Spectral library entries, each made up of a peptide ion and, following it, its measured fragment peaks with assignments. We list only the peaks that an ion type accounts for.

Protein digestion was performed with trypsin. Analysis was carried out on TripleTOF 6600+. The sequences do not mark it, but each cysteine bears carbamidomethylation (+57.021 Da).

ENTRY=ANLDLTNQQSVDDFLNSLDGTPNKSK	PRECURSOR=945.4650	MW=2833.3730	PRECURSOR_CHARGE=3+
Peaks
169.061 ... 16 b_2-NH3 / 186.087 ... 100 b_2 /
299.174 ... 22 b_3 / 344.156 ... 21 int TNQ /
397.173 ... 20 b_4-NH3 / 414.197 ... 73 b_4 /
457.240 ... 14 int LTNQ / 510.258 ... 20 b_5-NH3 /
527.281 ... 47 b_5 / 573.331 ... 55 y_5 /
610.319 ... 14 b_6-H2O / 611.298 ... 16 b_6-NH3 /
628.318 ... 18 b_6 / 731.408 ... 65 y_7 /
846.437 ... 24 y_8 / 853.415 ... 14 b_8-NH3 /
939.792 ... 14 p-NH3+++ / 982.997 ... 20 y_18++ /
1038.505 ... 14 y_19-NH3++ / 1046.543 ... 16 y_10 /
1095.531 ... 14 y_20-NH3++ / 1160.590 ... 24 y_11 /
1273.655 ... 20 y_12 / 1325.170 ... 20 y_24++ /
1420.744 ... 26 y_13 / 1836.899 ... 24 y_17 /
2093.033 ... 22 y_19 / 2207.065 ... 49 y_20 /
2308.106 ... 98 y_21 / 2421.190 ... 53 y_22 /
2519.210 ... 14 y_23-NH3 / 2536.211 ... 64 y_23
//
P(correct): 99%

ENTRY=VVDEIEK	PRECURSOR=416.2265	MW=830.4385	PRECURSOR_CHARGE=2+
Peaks
147.113 ... 2 y_1 / 171.150 ... 44 a_2 /
199.144 ... 24 b_2 / 258.145 ... 1 y_2-H2O /
276.154 ... 2 y_2 / 314.172 ... 2 b_3 /
366.696 ... 1 y_6++ / 389.236 ... 1 y_3 /
443.211 ... 1 b_4 / 487.202 ... 1 int DEIE /
518.283 ... 5 y_4 / 633.311 ... 100 y_5 /
732.381 ... 40 y_6 / 831.450 ... 33 p
//
P(correct): 99%